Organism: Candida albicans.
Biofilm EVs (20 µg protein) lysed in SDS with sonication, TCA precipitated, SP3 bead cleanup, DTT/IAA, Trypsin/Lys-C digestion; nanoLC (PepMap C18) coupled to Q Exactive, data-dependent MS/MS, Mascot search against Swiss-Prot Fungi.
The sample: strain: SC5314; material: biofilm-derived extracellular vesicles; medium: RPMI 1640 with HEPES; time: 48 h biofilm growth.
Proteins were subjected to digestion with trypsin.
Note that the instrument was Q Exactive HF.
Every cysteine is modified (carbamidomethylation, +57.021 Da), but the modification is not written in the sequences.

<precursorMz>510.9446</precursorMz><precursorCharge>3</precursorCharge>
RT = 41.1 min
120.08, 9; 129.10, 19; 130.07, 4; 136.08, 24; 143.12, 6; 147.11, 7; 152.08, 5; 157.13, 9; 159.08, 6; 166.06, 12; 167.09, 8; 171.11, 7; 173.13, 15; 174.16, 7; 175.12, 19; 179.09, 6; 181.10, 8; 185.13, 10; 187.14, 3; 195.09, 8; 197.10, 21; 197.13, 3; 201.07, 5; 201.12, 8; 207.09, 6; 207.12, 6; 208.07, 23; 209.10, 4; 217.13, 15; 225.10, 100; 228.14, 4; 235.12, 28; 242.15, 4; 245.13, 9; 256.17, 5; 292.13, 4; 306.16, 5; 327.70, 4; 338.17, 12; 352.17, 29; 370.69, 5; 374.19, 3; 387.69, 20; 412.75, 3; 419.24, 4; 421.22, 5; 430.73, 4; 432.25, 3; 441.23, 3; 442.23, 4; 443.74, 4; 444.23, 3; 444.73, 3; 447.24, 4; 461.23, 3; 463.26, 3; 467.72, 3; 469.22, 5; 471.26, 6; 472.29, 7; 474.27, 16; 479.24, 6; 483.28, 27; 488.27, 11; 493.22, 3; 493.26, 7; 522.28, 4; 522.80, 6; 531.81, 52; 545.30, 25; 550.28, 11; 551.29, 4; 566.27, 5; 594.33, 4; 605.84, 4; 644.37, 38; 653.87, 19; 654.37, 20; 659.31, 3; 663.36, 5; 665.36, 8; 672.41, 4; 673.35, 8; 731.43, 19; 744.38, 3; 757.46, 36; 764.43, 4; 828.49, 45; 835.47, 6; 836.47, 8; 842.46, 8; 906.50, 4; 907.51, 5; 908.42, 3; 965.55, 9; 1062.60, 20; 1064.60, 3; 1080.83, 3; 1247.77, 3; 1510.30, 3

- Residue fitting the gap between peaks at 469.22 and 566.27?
  Observed difference: 97.05. Matching residue: proline (P). Residue mass: 97.05.

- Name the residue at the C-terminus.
  Residue: arginine (R).

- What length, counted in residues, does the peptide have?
  It contains 14 residues.

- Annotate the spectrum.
  - y1 +R, 175.12
- y4 +GIE, 474.27
- y5 +A, 545.30
- y6 +V, 644.37
- y7 +I, 757.46
- y8 +A, 828.49
- y9 +H, 965.55
- y9²⁺, 483.28
- y10 +P, 1062.60
- y10²⁺, 531.81
- y12²⁺ +PF, 653.87
- b2 +SH, 225.10
- b4 +PF, 469.22
- b5 +P, 566.27
- b6²⁺ +H, 352.17
- b7²⁺ +A, 387.69
- b8²⁺ +I, 444.23
- y10-H2O²⁺, 522.80
- b2-H2O, 207.09
- a2, 197.10
- int. VA-CO, 143.12
- int. AI-CO, 157.13
- int. VA, 171.11
- int. AI, 185.13
- int. HP-CO, 207.12
- int. HA, 209.10
- int. PF-CO, 217.13
- int. VAG, 228.14
- int. HP, 235.12
- int. AGI, 242.15
- int. PF, 245.13
- int. PHA, 306.16
- int. PHAI, 419.24
- int. HPFP, 479.24
- int. PFPHA, 550.28
- int. PFPHAI, 663.36
- imm F, 120.08
- b8²⁺ M+1, 444.73
- y12²⁺ M+1, 654.37

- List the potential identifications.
    SHPFPHAIVAGIER	99%

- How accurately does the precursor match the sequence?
  Theory gives m/z 510.9440; the error is then +1.1 ppm.

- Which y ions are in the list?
  y1, y4, y5, y6, y7, y8, y9, y10 and y12.